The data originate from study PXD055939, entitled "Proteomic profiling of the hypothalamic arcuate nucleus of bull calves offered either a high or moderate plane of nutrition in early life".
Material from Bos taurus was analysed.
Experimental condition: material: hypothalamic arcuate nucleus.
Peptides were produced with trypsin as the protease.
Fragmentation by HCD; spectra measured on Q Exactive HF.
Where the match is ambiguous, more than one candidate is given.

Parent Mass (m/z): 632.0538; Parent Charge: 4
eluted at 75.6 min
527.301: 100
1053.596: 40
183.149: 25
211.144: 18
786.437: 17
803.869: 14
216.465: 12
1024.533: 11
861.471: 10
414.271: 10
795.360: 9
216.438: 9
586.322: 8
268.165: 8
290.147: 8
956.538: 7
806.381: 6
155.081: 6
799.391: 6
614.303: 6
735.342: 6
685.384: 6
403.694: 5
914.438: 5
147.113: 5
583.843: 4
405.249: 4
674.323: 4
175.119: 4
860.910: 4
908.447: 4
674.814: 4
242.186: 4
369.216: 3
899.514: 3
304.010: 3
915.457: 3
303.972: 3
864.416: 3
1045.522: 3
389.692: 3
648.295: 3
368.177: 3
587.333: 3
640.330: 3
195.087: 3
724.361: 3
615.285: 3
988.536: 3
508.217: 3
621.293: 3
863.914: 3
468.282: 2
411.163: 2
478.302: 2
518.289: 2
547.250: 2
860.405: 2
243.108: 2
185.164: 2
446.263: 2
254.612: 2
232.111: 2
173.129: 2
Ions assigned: {"y1+": 175.119, "y2+": 290.147, "y5+": 547.250, "y6+": 648.295, "y7+": 795.360, "y8+": 908.447, "y9+": 1045.522, "y12++": 674.323, "y14++": 803.869, "y15++": 860.405, "b2+": 195.087, "b4+": 411.163, "b5+": 508.217, "b5++": 254.612, "b6+": 621.293, "b7+": 735.342, "b7++": 368.177, "b8+": 806.381, "b8++": 403.694, "y15++ M+1": 860.910}
Best candidate: GHESPINAIC[+57.0215]VNSTHIFTAADDR
ID confidence: 0.99
PTMs: carbamidomethylation on C10
Molecular formula: C106H165N33O37S
Backbone bonds with an ion: 15 of 22
Source protein: Kinesin-like protein KIF21A (KIF21A, A0AAA9S5G5)
Position in protein: 1623-1645
Taxon: Bos taurus
Observed mass: 2524.186 Da
Residues whose order the peaks leave open: G1-H2, E3-S4, C10-V11, N12-T14, A19-D21